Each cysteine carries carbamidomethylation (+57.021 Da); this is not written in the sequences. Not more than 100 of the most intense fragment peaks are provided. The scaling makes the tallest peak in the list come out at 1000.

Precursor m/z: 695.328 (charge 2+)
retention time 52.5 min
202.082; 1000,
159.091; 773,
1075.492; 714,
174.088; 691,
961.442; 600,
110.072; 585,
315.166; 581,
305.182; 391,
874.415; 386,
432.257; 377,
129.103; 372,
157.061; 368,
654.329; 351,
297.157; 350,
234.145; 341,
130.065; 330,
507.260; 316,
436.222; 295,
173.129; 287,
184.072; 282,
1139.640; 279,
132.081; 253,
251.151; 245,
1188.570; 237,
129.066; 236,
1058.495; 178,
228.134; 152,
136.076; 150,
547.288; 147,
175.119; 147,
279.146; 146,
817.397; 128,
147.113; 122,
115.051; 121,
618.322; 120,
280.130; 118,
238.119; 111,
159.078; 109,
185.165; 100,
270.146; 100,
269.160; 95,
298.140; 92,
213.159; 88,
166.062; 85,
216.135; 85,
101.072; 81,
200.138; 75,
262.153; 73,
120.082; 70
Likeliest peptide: NSLNSGYFAMASK - confident, 99%
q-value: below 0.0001; Precursor neutral mass: 1388.641 Da; Residues whose order the peaks leave open: N1-S2
Labelled peaks: 120.082 is F immonium | 129.103 is y1-H2O | 136.076 is Y immonium | 147.113 is y1 | 159.078 is AS internal | 174.088 is a2 | 184.072 is b2-H2O | 200.138 is LN-CO internal | 202.082 is b2 | 216.135 is y2-H2O | 228.134 is LN internal | 234.145 is y2 | 297.157 is b3-H2O | 298.140 is b3-NH3 | 305.182 is y3 | 315.166 is b3 | 436.222 is y4 | 507.260 is y5 | 654.329 is y6 | 817.397 is y7 | 874.415 is y8 | 961.442 is y9 | 1075.492 is y10 | 1188.570 is y11

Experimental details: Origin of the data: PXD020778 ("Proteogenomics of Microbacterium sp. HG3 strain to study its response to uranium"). Origin (species): Microbacterium sp. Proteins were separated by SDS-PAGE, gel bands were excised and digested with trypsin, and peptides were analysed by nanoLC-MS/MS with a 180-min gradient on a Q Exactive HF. Conditions of this sample: strain: HG3. Digestion enzyme: trypsin. Spectrometer: Q Exactive HF.